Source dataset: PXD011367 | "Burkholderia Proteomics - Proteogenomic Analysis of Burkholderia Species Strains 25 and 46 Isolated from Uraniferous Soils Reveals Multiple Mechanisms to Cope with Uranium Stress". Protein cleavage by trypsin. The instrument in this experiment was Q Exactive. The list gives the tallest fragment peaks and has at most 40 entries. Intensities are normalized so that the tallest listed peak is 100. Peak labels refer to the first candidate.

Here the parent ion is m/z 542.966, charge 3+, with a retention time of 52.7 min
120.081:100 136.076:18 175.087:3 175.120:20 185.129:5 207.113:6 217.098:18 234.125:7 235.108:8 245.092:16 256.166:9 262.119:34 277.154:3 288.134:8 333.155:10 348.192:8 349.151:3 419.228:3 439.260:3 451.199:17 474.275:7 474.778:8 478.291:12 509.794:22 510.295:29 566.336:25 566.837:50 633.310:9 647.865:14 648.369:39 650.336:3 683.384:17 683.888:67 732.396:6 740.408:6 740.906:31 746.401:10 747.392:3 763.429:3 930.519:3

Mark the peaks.
120.081 = imm. F, 136.076 = imm. Y, 175.120 = y1, 185.129 = internal AL, 207.113 = internal AY-CO, 234.125 = a2, 235.108 = internal AY, 245.092 = b2-NH3, 262.119 = b2, 277.154 = internal YL, 333.155 = b3, 348.192 = internal AYL, 349.151 = internal NAY, 478.291 = y3, 509.794 = y9 2+, 566.336 = y10 2+, 647.865 = y11 2+, 683.384 = y12 2+, 740.408 = y13 2+

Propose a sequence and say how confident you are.
  FNAYLGALLADFRR	95%

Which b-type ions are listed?
b2 and b3.

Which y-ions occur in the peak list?
y1, y3, y9, y10, y11, y12 and y13.